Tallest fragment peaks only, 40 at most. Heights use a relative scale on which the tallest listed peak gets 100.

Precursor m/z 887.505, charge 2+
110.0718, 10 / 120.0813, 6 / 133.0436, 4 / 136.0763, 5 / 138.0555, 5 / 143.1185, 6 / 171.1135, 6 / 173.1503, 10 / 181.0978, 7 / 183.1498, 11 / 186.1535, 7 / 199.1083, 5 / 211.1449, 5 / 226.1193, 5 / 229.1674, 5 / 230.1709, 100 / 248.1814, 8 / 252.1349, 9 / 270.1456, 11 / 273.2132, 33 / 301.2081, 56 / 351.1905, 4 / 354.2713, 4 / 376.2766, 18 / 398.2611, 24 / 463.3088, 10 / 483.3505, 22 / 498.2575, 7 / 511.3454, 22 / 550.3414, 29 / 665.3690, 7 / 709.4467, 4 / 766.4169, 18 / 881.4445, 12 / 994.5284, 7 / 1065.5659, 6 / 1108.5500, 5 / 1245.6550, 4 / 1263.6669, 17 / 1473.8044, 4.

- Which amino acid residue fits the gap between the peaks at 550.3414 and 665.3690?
  Gap of 115.0276 observed, consistent with residue mass 115.0269 for asparagine (N) with deamidation.

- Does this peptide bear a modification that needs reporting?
  Yes, the peptide carries a TMT 6/10/11-plex tag on the N-terminus, deamidation on N10 and a TMT 6/10/11-plex tag on K13.

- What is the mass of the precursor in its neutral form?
  Multiplying (m/z − 1.00728) by 2 gives a neutral mass of 1772.995 Da.

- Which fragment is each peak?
  376.2766 = y1; 463.3088 = y2; 550.3414 = y3; 665.3690 = y4; 766.4169 = y5; 881.4445 = y6; 994.5284 = y7; 1065.5659 = y8; 1263.6669 = y10; 1473.8044 = y12; 301.2081 = b1; 398.2611 = b2; 511.3454 = b3; 709.4467 = b5; 1245.6550 = y10-H2O; 273.2132 = a1; 483.3505 = a3; 171.1135 = internal PT-CO; 181.0978 = internal PT-H2O; 183.1498 = internal PI-CO; 199.1083 = internal PT; 211.1449 = internal PI; 252.1349 = internal PTA-H2O; 270.1456 = internal PTA; 498.2575 = internal PTALD; 230.1709 = tag ion

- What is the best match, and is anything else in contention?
  (tmt)-APIPTALDTN(deam)SSK(tmt)
Confidence: firm

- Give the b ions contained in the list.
  b1, b2, b3 and b5.

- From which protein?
  Galectin-3-binding protein (Lgals3bp, Q07797), residues 534 to 546.

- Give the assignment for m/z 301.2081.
  The ion at m/z 301.2081 is b1, corresponding to the first residue (A), charge 1+.

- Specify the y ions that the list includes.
  y1, y2, y3, y4, y5, y6, y7, y8, y10 and y12.